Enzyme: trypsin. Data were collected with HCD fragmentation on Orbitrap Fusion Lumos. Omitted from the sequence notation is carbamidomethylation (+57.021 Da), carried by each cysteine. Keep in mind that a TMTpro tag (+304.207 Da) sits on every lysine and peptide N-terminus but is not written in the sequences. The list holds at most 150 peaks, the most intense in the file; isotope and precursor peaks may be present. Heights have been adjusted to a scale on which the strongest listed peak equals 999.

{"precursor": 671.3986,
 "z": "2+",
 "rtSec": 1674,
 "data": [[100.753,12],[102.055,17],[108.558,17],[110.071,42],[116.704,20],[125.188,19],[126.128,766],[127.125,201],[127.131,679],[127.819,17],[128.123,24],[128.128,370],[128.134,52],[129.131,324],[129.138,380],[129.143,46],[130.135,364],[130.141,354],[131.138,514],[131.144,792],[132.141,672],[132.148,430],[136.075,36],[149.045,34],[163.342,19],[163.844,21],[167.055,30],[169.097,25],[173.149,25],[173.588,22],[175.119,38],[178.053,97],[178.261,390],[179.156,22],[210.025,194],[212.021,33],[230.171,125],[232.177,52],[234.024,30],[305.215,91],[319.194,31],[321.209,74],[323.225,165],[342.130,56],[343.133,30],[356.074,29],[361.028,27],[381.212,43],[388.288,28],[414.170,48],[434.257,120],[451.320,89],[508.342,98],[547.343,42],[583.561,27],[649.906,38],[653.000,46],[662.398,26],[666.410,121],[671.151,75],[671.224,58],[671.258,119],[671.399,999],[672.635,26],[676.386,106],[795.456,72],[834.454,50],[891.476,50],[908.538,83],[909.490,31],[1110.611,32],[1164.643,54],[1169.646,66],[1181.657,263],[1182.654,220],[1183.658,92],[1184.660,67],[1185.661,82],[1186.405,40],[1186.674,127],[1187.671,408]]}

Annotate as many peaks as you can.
[(451.32, "y1 +K"), (508.34, "y2 +G"), (666.41, "y4 +GT"), (795.46, "y5 +E"), (908.54, "y6 +L"), (434.26, "b1 +E"), (547.34, "b2 +L"), (676.39, "b3 +E"), (834.45, "b5 +GT"), (891.48, "b6 +G"), (662.40, "precursor-H2O^2+"), (671.40, "precursor^2+"), (102.06, "Imm-E"), (305.22, "cleaved tag"), (126.13, "tag reporter"), (127.13, "tag reporter"), (127.13, "tag reporter"), (128.12, "tag reporter"), (128.13, "tag reporter"), (128.13, "tag reporter"), (129.13, "tag reporter"), (129.14, "tag reporter"), (129.14, "tag reporter"), (130.14, "tag reporter"), (130.14, "tag reporter"), (131.14, "tag reporter"), (131.14, "tag reporter"), (132.14, "tag reporter"), (132.15, "tag reporter")]

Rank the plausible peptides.
#1 ELEGTGK, 0.98

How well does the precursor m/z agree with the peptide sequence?
The calculated m/z is 671.3971, so the error is +2.2 ppm.